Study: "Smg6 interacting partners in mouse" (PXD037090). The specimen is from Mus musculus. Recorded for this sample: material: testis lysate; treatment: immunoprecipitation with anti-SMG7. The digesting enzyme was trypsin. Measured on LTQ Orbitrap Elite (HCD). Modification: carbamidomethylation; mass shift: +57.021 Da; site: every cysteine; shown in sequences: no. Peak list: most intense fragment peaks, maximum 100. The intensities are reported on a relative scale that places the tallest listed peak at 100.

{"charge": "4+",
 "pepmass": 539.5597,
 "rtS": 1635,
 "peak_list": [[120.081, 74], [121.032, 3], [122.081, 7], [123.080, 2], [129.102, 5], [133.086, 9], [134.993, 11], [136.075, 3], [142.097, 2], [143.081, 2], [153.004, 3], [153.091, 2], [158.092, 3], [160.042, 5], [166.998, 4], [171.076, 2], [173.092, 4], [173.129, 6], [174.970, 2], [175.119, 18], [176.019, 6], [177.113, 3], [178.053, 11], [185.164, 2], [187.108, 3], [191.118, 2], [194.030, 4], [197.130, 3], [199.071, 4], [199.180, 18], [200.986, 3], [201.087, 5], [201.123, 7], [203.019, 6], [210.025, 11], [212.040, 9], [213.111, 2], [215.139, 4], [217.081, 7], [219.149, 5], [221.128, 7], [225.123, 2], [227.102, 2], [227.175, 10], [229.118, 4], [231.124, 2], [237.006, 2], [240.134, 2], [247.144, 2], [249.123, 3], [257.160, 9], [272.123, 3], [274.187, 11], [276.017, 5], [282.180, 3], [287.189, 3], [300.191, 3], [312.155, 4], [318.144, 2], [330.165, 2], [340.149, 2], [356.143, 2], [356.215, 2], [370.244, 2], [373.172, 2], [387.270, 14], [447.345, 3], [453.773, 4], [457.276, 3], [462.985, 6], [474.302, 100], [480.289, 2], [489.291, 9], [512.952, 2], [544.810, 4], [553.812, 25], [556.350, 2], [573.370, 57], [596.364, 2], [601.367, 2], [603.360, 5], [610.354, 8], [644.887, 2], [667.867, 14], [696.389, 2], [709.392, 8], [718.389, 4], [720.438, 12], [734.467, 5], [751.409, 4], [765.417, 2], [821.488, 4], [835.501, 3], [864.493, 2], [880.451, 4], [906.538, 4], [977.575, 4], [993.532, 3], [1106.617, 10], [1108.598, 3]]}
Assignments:
175.119  y(1) +R
274.187  y(2) +V
387.270  y(3) +L
474.302  y(4) +S
573.370  y(5) +V
287.189  y(5)++
720.438  y(6) +F
821.488  y(7) +T
227.175  b(2) +LL
356.215  b(3) +E
835.501  b(7)
906.538  b(8) +A
453.773  b(8)++
977.575  b(9) +A
489.291  b(9)++
1106.617  b(10) +E
553.812  b(10)++
610.354  b(11)++ +I
667.867  b(12)++ +D
718.389  b(13)++ +T
158.092  y(1)-NH3
257.160  y(2)-NH3
370.244  y(3)-NH3
457.276  y(4)-NH3
603.360  b(5)-H2O
480.289  b(9)-H2O++
544.810  b(10)-H2O++
709.392  b(13)-H2O++
199.180  a(2)
143.081  AA internal
173.092  TA internal
173.129  SL-CO internal
187.108  VS internal
197.130  IT-H2O internal
199.071  DT-H2O internal
201.087  AE internal
201.123  SL internal
215.139  IT internal
217.081  DT internal
219.149  FV-CO internal
221.128  TF-CO internal
229.118  ID internal
247.144  FV internal
249.123  TF internal
272.123  AAE internal
282.180  VSL-H2O internal
300.191  VSL internal
312.155  IDT-H2O internal
330.165  IDT internal
373.172  TAAE internal
120.081  imm. F
Best match: LLEKHITAAEIDTFVSLVR
Posterior probability: 0.99
Error: +2.2 ppm; From protein: Inositol 1,4,5-trisphosphate-gated calcium channel ITPR1 (Itpr1, P11881); Protein positions: 605-623; Organism: Mus musculus; Order not fixed by the main ion series: K4-T7